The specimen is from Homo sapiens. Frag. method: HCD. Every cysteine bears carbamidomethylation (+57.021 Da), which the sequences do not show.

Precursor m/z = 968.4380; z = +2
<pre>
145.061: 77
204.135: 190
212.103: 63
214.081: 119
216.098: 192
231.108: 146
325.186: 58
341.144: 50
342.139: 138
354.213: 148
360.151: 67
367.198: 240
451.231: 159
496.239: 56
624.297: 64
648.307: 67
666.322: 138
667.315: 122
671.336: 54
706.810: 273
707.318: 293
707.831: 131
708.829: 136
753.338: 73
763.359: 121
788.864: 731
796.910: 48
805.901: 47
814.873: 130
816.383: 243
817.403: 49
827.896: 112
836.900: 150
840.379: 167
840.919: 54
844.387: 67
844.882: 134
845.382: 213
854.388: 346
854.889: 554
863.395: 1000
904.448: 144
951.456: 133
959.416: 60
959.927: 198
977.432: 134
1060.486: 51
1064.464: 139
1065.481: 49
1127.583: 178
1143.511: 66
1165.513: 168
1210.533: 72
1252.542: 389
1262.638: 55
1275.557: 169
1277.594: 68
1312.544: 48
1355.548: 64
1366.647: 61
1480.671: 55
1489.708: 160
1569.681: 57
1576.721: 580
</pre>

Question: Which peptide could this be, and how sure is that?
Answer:
1. GSSQPNLSTSHSEQEYGK (confidence 0.99)

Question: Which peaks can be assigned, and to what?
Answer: 145.061 is b2; 204.135 is y2; 212.103 is PN internal; 214.081 is b3-H2O; 216.098 is SQ internal; 325.186 is PNL internal; 342.139 is b4-H2O; 360.151 is b4; 367.198 is y3; 496.239 is y4; 624.297 is y5; 666.322 is b7-H2O; 753.338 is y6; 788.864 is y14++; 840.379 is y7; 844.387 is y15-NH3++; 844.882 is y15-NH3++ iso1; 845.382 is y15-NH3++ iso2; 959.927 is p-NH3++; 977.432 is y8; 1064.464 is y9; 1165.513 is y10; 1252.542 is y11; 1569.681 is b15; 1576.721 is y14

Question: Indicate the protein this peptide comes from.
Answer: Epsin-2 (EPN2, O95208), residues 171 to 188.